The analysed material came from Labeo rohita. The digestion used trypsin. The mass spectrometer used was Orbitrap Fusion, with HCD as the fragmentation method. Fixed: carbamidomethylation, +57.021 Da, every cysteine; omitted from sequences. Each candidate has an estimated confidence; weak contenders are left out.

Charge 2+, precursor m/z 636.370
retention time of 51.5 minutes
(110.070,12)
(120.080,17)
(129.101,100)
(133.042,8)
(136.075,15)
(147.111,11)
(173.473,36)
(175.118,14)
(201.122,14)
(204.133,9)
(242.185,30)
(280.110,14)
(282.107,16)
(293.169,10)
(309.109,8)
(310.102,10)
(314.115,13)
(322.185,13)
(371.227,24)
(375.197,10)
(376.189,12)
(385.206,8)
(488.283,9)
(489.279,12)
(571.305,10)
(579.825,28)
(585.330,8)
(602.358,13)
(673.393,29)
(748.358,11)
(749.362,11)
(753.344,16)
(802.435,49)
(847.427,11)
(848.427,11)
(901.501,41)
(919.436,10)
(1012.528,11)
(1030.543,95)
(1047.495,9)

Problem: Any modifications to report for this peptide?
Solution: Negative.

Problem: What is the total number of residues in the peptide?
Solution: 11 amino acid residues.

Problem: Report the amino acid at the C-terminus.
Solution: Arginine, i.e. R.

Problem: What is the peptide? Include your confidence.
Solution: LKEVEALLNSR (prob. 0.99)

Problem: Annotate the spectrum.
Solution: y1 = 175.118; y3 = 376.189; y4 = 489.279; y5 = 602.358; y6 = 673.393; y7 = 802.435; y8 = 901.501; y9 = 1030.543; y10++ = 579.825; b2 = 242.185; b3 = 371.227; y5-NH3 = 585.330; y5-NH3++ = 293.169; y9-H2O = 1012.528; y10-NH3++ = 571.305

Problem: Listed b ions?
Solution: b2 and b3.

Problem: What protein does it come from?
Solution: Lamin-B1 (H4Q32_024147, A0ABQ8KZ33), residues 202 to 212 (shared; other genes: 1).

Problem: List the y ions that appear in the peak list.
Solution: y1, y3, y4, y5, y6, y7, y8, y9 and y10.